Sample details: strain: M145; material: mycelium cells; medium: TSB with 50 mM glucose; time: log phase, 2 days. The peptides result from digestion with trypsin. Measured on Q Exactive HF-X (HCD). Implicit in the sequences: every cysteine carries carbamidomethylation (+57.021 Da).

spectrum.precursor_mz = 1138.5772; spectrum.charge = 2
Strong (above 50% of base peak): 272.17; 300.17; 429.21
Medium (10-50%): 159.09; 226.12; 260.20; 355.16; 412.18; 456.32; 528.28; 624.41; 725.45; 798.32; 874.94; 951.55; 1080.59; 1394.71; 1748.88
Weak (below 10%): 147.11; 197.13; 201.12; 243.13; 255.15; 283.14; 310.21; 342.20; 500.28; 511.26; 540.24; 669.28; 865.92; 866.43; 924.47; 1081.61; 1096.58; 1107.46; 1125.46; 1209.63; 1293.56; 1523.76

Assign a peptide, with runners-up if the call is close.
WIEVPQEGQEEPETPAPVLK
ID confidence: 0.99

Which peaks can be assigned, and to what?
* 147.11 = y1
* 260.20 = y2
* 456.32 = y4
* 624.41 = y6
* 725.45 = y7
* 951.55 = y9
* 1080.59 = y10
* 1209.63 = y11
* 1394.71 = y13
* 1523.76 = y14
* 1748.88 = y16
* 874.94 = y16^2
* 924.47 = y17^2
* 300.17 = b2
* 429.21 = b3
* 528.28 = b4
* 865.92 = y16-H2O^2
* 272.17 = a2
* 500.28 = a4
* 197.13 = int(VP)
* 226.12 = int(PQ)
* 243.13 = int(IE)
* 310.21 = int(PVL)
* 342.20 = int(IEV)
* 355.16 = int(PQE)
* 412.18 = int(PQEG)
* 540.24 = int(PQEGQ)
* 669.28 = int(PQEGQE)
* 159.09 = imm. W
* 866.43 = y16-H2O^2 iso1

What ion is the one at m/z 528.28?
For m/z 528.28, the assignment is b4: the first 4 residues (WIEV), charge 1+.

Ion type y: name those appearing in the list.
y1, y2, y4, y6, y7, y9, y10, y11, y13, y14, y16 and y17.

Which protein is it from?
Conserved hypothetical membrane protein (SCO3967, Q93J39), residues 155 to 174.